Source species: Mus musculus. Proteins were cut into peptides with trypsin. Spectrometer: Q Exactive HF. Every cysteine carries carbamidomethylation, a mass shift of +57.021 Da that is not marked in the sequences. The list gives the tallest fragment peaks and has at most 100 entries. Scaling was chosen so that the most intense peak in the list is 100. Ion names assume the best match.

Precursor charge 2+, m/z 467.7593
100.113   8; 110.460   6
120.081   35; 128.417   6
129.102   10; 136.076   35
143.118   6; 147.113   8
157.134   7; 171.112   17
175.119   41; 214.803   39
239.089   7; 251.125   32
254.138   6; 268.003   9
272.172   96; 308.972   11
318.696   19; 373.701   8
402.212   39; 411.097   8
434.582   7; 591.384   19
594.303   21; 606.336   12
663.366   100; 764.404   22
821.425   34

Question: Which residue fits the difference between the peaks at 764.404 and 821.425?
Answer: Here the gap is 57.021, a match for glycine (G) with its residue mass of 57.021.

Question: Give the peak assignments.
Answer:
- y1, 175.119
- y6, 606.336
- y8, 764.404
- y9, 821.425
- b2, 171.112
- y8-H2O 2+, 373.701
- y9-H2O 2+, 402.212
- a2, 143.118
- imm F, 120.081

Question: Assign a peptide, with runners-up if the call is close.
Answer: LGTGGGLGFR
Match probability: 0.99
Lower-ranked matches: none close